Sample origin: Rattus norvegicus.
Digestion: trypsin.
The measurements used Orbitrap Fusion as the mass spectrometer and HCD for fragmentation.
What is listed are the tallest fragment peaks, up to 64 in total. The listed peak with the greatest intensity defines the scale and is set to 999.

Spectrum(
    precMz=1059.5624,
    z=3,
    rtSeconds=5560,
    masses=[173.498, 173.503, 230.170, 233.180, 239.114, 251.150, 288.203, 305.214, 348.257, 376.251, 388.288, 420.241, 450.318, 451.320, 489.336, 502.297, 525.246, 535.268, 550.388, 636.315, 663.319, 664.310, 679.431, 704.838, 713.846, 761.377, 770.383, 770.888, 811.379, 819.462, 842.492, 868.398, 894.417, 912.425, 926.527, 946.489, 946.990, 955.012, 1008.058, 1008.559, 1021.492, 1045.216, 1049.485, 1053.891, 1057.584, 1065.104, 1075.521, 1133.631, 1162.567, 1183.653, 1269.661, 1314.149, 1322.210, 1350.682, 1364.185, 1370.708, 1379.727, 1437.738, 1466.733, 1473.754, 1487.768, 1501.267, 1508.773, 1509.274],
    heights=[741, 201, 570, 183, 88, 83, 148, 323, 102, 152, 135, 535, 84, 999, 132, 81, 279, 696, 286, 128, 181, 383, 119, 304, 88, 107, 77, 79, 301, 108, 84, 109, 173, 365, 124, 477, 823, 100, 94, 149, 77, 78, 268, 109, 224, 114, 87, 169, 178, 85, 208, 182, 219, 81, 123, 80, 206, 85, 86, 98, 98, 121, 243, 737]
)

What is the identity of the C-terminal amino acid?
Lysine (K).

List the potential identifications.
(+304.21)-DDEFTHLYTLIVRPDNTYEVK(+304.21)
Confidence: 99%

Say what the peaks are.
239.114 -> internal TH, 251.150 -> internal HL, 305.214 -> tag ion, 420.241 -> b1, 451.320 -> y1, 525.246 -> b6^2, 535.268 -> b2, 550.388 -> y2, 636.315 -> a3, 663.319 -> b8^2, 664.310 -> b3, 679.431 -> y3, 704.838 -> b9-18^2, 713.846 -> b9^2, 761.377 -> b10-18^2, 770.383 -> b10^2, 770.888 -> b10^2 iso1, 811.379 -> b4, 819.462 -> y11^2, 842.492 -> y4, 894.417 -> b5-18, 912.425 -> b5, 926.527 -> y13^2, 1008.058 -> y14^2, 1008.559 -> y14^2 iso1, 1021.492 -> a6, 1049.485 -> b6, 1053.891 -> precursor-17^3, 1057.584 -> y6, 1162.567 -> b7, 1183.653 -> y17^2, 1269.661 -> y8, 1314.149 -> b19^2, 1370.708 -> y20-17^2

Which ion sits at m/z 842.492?
Peak m/z 842.492 -> y4: the last 4 residues (YEVK), charge 1+.

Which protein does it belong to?
Calreticulin (Calr, P18418), residues 165 to 185.